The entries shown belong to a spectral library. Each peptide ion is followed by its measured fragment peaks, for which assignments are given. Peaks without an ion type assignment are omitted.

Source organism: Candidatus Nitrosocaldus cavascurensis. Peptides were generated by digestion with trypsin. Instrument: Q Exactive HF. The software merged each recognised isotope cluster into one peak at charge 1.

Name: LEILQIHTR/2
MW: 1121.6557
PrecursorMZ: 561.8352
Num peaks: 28
84.045 6 imm(E-H2O)
86.097 100 imm(L/I)
101.071 5 imm(Q)
102.055 5 imm(E)
110.071 13 imm(H)
175.119 15 y1
199.181 13 int. IL-CO
215.139 39 a2
227.175 6 int. IL
242.149 5 int. LQ
243.134 74 b2
276.166 8 y2
355.234 4 int. ILQ
356.218 19 b3
413.225 22 y3
469.299 3 b4
484.277 2 int. EILQ
496.288 3 y8-H2O 2+
526.309 30 y4
597.358 3 b5
636.355 4 y5-H2O
637.342 4 y5-NH3
654.368 55 y5
750.419 3 y6-NH3
767.451 71 y6
863.508 3 y7-NH3
880.534 56 y7
1009.575 11 y8
Assignment confidence: 99%